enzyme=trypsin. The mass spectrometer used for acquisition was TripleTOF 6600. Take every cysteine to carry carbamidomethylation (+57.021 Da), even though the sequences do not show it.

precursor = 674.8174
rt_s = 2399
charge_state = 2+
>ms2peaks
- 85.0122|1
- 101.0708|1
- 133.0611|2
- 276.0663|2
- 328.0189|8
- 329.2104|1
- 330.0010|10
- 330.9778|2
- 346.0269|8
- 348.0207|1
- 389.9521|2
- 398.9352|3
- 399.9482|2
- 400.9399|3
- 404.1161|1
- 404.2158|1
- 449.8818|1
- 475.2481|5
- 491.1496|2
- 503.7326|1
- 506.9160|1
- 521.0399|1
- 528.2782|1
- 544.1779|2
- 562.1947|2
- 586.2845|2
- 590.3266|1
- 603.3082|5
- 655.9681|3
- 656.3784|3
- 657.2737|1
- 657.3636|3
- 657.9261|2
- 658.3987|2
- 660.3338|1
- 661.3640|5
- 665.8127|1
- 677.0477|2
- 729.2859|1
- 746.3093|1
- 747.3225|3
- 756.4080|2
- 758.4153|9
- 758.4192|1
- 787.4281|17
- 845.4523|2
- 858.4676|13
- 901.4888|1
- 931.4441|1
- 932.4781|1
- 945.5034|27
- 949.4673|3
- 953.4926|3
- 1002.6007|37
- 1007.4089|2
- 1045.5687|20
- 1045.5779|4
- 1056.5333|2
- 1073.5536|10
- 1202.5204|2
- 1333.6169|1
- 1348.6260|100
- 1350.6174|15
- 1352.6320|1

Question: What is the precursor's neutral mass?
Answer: 1347.620 Da, where the mass equals 2 times (m/z − 1.00728).

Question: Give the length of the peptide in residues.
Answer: A total of 12 residues.

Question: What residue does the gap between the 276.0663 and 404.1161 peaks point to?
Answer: The spacing of 128.0498 matches glutamine (Q), whose residue mass is 128.0586.

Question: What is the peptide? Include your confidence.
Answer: DCQSALAQAEQK, 0.90

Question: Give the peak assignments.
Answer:
101.07 → imm Q
276.07 → b2
404.12 → b3
404.22 → y3
475.25 → y4
491.15 → b4
528.28 → y10-H2O 2+
544.18 → b5-H2O
562.19 → b5
586.28 → y5-NH3
603.31 → y5
657.27 → b6-H2O
665.81 → precursor-H2O 2+
729.29 → b7-NH3
746.31 → b7
787.43 → y7
858.47 → y8
945.50 → y9
1056.53 → y10-NH3
1073.55 → y10
1202.52 → b11

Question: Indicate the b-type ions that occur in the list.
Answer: b2, b3, b4, b5, b7 and b11.

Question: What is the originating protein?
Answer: Exodeoxyribonuclease 7 small subunit (xseB, C3K2Q9), residues 47 to 58.

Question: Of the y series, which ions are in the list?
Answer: y3, y4, y5, y7, y8, y9 and y10.